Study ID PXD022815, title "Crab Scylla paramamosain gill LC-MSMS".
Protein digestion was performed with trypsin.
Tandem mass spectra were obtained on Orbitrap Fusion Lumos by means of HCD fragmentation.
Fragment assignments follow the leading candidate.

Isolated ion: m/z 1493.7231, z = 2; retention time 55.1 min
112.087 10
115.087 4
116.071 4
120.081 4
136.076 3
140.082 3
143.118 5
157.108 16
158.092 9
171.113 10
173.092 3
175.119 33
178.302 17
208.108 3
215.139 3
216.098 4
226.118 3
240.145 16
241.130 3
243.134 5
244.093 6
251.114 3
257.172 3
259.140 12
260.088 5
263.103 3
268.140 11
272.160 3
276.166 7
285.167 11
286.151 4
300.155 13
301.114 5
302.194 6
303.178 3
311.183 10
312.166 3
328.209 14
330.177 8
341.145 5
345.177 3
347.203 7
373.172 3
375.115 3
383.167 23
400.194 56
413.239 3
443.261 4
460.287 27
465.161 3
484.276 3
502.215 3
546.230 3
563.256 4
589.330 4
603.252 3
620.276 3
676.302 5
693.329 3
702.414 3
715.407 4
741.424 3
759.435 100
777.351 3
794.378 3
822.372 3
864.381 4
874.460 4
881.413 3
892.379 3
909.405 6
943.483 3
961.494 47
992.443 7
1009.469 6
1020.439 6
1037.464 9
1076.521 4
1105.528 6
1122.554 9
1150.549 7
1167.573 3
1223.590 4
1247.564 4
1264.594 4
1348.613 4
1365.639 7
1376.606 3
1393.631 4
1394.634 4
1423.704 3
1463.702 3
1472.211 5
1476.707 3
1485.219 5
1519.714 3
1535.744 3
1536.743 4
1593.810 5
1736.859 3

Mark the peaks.
175.119  y1
276.166  y2
347.203  y3
460.287  y4
589.330  y5
702.414  y6
759.435  y7
874.460  y8
961.494  y9
1076.521  y10
1223.590  y11
1423.704  y13
1593.810  y15
285.167  b2
400.194  b3
563.256  b4
620.276  b5
822.372  b7
909.405  b8
1037.464  b9
1150.549  b10
1264.594  b11
1393.631  b12
157.108  y1-H2O
158.092  y1-NH3
259.140  y2-NH3
330.177  y3-NH3
443.261  y4-NH3
741.424  y7-H2O
943.483  y9-H2O
268.140  b2-NH3
383.167  b3-NH3
546.230  b4-NH3
603.252  b5-NH3
892.379  b8-NH3
1020.439  b9-NH3
1247.564  b11-NH3
1376.606  b12-NH3
257.172  a2
794.378  a7
881.413  a8
1009.469  a9
1122.554  a10
1365.639  a12
1485.219  p-NH3²⁺
143.118  int. GL-CO
171.113  int. GL
173.092  int. AT
215.139  int. LT
216.098  int. SQ
243.134  int. LE
244.093  int. QD
260.088  int. SDG
263.103  int. FD
272.160  int. GLT
300.155  int. EGL
301.114  int. NEG
373.172  int. SDGL
375.115  int. DSDG
413.239  int. GLEL
465.161  int. FDSD
112.087  Imm-R-NH3
120.081  Imm-F
136.076  Imm-Y
1394.634  b12 13C

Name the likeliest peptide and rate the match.
RQDYGTTSQINEGLTVFDSDGLELATR, 99%